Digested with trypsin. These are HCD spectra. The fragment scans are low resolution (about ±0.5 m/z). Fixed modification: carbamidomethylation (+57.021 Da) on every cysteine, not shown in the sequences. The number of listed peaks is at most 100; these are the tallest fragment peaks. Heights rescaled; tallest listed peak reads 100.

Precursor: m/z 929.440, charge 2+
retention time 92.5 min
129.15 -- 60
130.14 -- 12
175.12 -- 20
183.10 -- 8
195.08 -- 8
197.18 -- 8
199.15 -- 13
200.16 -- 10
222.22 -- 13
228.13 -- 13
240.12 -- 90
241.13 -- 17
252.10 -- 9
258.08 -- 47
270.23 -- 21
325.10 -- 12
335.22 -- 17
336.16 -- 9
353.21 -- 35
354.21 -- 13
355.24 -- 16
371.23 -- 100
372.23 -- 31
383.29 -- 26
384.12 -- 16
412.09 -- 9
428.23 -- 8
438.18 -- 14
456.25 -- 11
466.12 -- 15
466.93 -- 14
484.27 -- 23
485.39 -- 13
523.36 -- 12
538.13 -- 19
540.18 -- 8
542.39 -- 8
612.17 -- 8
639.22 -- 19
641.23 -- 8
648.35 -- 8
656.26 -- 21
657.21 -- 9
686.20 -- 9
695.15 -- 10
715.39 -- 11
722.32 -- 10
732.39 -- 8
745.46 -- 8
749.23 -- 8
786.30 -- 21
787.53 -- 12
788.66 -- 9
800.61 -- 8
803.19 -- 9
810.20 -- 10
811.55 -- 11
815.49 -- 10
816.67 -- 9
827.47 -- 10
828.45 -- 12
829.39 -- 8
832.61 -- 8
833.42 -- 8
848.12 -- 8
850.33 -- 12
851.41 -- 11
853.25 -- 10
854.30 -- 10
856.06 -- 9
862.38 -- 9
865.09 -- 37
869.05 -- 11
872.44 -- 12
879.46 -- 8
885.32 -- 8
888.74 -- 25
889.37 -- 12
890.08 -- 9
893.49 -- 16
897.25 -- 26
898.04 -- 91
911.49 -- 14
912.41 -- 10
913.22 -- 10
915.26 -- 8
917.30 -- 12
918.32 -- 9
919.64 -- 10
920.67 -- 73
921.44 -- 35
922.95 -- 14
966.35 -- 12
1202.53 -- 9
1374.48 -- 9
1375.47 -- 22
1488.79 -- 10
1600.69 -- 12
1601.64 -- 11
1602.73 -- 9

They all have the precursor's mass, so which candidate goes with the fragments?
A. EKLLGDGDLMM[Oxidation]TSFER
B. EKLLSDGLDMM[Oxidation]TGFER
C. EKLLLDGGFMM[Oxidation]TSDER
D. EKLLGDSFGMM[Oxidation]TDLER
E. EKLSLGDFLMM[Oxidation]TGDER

Answer: A
Matching b and y ions: 15 for A, 10 for B, 9 for C, 13 for D and 9 for E.

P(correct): 0.85
Lower-ranked matches: EKLLGDGDLM[Oxidation]MTSFER (0.15)
Ion assignments under the best match: b3 (371.23); b2-H2O (240.12); precursor-H2O++ (920.67); b2 (258.08); y15++ (865.09); b3-H2O (353.21); b3 iso1 (372.23); b4 (484.27); b6 (656.26); y6 (786.30); y1 (175.12); y4 (538.13); y5 (639.22); b8 (828.45); b5-H2O (523.36); y7 (917.30); y14 (1600.69); y14 iso1 (1601.64); a4 (456.25); y12 (1374.48); y7 iso1 (918.32); y10 or b11-NH3 (1202.53); b6 iso1 (657.21); b8 iso1 (829.39)